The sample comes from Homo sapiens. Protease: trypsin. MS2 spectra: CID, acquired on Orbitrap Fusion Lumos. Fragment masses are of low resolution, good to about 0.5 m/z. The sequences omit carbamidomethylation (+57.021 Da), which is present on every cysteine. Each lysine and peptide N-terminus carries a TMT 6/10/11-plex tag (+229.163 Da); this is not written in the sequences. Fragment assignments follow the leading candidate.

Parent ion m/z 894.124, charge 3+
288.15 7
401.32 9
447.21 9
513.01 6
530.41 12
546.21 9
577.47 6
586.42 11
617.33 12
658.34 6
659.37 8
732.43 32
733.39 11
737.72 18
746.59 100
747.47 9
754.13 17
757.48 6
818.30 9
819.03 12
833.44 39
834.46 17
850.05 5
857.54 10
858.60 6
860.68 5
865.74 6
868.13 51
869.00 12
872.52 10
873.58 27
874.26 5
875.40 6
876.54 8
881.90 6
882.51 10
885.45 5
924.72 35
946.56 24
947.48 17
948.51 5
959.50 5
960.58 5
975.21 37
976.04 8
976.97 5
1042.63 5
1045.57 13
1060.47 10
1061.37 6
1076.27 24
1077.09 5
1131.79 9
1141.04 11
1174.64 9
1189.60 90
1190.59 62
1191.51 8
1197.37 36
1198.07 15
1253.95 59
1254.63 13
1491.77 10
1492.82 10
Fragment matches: 288.15: y2 | 401.32: y3 | 530.41: y4 | 617.33: y5 | 658.34: b3 | 732.43: y6 | 733.39: y6 isotope | 746.59: y13(2+) | 754.13: b11(2+) | 757.48: b4 | 818.30: b12(2+) | 833.44: y7 | 834.46: y7 isotope | 868.13: b13(2+) | 872.52: b5 | 924.72: b14(2+) | 946.56: y8 | 947.48: y8 isotope | 959.50: b6 | 975.21: b15(2+) | 1042.63: b7-18 | 1045.57: y9 | 1060.47: b7 | 1061.37: b7 isotope | 1076.27: b17(2+) | 1131.79: b18-18(2+) | 1174.64: y10 | 1189.60: b8 | 1190.59: b8 isotope | 1197.37: b19(2+) | 1253.95: b20(2+) | 1491.77: y13 | 1492.82: y13 isotope
Putative peptide: WLEVDSTEPGYEVLTDSEIIR 99%
Mods: only the fixed ones; Monoisotopic mass: 2679.3482 Da; Intensity explained: 75%; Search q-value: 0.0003; Species: Homo sapiens; Measured neutral mass: 2679.350 Da; Residues whose order the peaks leave open: W1-E3, P9-Y11